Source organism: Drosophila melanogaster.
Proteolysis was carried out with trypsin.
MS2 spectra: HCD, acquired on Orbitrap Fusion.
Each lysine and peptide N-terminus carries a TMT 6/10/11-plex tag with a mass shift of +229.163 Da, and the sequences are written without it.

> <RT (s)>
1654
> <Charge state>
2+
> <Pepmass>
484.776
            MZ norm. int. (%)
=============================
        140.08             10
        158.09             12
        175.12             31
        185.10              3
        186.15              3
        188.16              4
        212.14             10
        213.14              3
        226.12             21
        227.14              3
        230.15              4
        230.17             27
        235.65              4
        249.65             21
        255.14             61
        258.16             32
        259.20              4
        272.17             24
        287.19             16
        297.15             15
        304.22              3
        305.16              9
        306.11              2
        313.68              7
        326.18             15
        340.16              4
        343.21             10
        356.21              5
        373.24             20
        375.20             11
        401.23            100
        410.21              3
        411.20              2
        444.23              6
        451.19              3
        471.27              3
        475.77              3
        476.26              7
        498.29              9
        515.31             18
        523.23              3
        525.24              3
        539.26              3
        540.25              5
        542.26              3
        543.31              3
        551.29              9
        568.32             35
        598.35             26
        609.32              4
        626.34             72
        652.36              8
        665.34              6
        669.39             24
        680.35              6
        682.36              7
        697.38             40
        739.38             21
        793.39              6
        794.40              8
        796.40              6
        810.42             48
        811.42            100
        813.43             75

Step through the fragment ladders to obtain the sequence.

Given a precursor m/z of 484.776 and a charge of 2+, the neutral mass equals 967.537 Da.

Reading from the C-terminal end, the y series starts at water plus a proton (19.018):
y1 175.12: +156.10 = R
y2 272.17: +97.05 = P
y3 343.21: +71.04 = A
y4 471.27: +128.06 = Q
y5 568.32: +97.05 = P
y6 682.36: +114.04 = N
Remaining mass between the last y ion and MH+: 286.18 = G with the terminal +229.16

Start at 1.007 (a proton) and follow the b series from the N-terminus:
b1 287.19: +286.18 = G with the terminal +229.16
b2 401.23: +114.04 = N
b3 498.29: +97.06 = P
b4 626.34: +128.05 = Q
b5 697.38: +71.04 = A
Remainder from the last b ion to MH+ minus water: 253.15 = a gap that could be P + R

The peptide GNPQAPR is the match, with a theoretical mass of 967.540 Da.

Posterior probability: 0.99
Peak labels: b2 = 401.23, b4 = 626.34, y2-NH3 = 255.14, b5 = 697.38, y5 = 568.32, y1 = 175.12, whole tag = 230.17, a4 = 598.35, a5 = 669.39, y2 = 272.17, int(PQ) = 226.12, a2 = 373.24, b1 = 287.19, y3-NH3 = 326.18, int(PQA) = 297.15, y1-NH3 = 158.09, y3 = 343.21, b3 = 498.29, y5-NH3 = 551.29, y6 = 682.36, p-NH3^2 = 476.26, b5-NH3 = 680.35, y6-NH3 = 665.34, a1 = 259.20, int(NPQ) = 340.16, b4-NH3 = 609.32, p-H2O^2 = 475.77, y4 = 471.27, int(NPQA) = 411.20